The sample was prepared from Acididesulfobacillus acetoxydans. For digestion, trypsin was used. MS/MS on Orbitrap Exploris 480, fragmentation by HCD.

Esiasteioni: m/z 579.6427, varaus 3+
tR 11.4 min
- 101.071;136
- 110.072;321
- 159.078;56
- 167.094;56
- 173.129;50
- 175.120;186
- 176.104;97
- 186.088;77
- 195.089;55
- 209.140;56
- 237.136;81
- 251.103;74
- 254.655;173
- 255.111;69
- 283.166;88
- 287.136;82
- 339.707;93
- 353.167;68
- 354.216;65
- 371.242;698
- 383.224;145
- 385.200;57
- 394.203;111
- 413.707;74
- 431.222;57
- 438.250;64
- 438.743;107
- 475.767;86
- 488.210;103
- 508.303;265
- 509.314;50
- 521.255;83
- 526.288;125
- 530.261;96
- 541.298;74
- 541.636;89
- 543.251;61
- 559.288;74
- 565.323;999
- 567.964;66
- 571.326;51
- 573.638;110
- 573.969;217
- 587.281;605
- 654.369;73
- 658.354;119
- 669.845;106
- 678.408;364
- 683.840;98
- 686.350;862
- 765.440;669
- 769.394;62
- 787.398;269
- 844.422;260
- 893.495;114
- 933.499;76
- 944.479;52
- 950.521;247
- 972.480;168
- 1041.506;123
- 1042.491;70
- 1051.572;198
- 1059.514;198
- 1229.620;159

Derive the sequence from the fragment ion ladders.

The precursor m/z of 579.6427 at charge 3+ translates to a neutral mass of 1735.906 Da.

y series | from C-terminus | start H2O + H+ (19.018):
y1 175.120: +156.102 = R
y3 371.242: +196.122 = a mass that would fit P + V
y4 508.303: +137.061 = H
y5 565.323: +57.020 = G
y6 678.408: +113.085 = L/I
y7 765.440: +87.032 = S
y8 893.495: +128.055 = Q
y9 950.521: +57.026 = G
y10 1051.572: +101.051 = T
Last y ion to whole peptide (MH+): 685.34 = a stretch that the mass alone does not identify

b ladder from the N-terminus, baseline proton = 1.007:
b? 488.210: +487.203 = a stretch that the mass alone does not identify
b? 587.281: +99.071 = V
b? 686.350: +99.069 = V
b? 787.398: +101.048 = T
b? 844.422: +57.024 = G
b? 972.480: +128.058 = Q
b? 1059.514: +87.034 = S
b? 1229.620: +170.106 = a mass that would fit A + V, or G + L/I

Sequence with mass gaps: <gap 487.203>VVTGQSLGH<gap 196.122>R. Read L as L or I.

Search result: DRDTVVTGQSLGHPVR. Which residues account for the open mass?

487.203 = DRDT (calculated 487.203)
196.122 = PV (calculated 196.121)
Peptide mass: 1735.897 Da (calculated).

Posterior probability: 99%
Matched peaks:
m/z 175.120: y(1)
m/z 371.242: y(3)
m/z 508.303: y(4)
m/z 254.655: y(4)^2
m/z 565.323: y(5)
m/z 283.166: y(5)^2
m/z 678.408: y(6)
m/z 339.707: y(6)^2
m/z 765.440: y(7)
m/z 383.224: y(7)^2
m/z 893.495: y(8)
m/z 950.521: y(9)
m/z 475.767: y(9)^2
m/z 1051.572: y(10)
m/z 526.288: y(10)^2
m/z 541.298: y(15)^3
m/z 488.210: b(4)
m/z 587.281: b(5)
m/z 686.350: b(6)
m/z 787.398: b(7)
m/z 394.203: b(7)^2
m/z 844.422: b(8)
m/z 972.480: b(9)
m/z 1059.514: b(10)
m/z 530.261: b(10)^2
m/z 1229.620: b(12)
m/z 683.840: b(13)^2
m/z 354.216: y(3)-NH3
m/z 438.250: y(8)-H2O^2
m/z 438.743: y(8)-NH3^2
m/z 933.499: y(9)-NH3
m/z 255.111: b(2)-NH3
m/z 769.394: b(7)-H2O
m/z 385.200: b(7)-H2O^2
m/z 413.707: b(8)-H2O^2
m/z 1041.506: b(10)-H2O
m/z 1042.491: b(10)-NH3
m/z 521.255: b(10)-H2O^2
m/z 559.288: a(5)
m/z 658.354: a(6)
m/z 944.479: a(9)
m/z 573.638: precursor-H2O^3
m/z 573.969: precursor-NH3^3
m/z 159.078: internal TG
m/z 167.094: internal GH-CO
m/z 186.088: internal GQ
m/z 195.089: internal GH
m/z 287.136: internal TGQ
m/z 101.071: imm Q
m/z 110.072: imm H
m/z 541.636: y(15)^3 iso1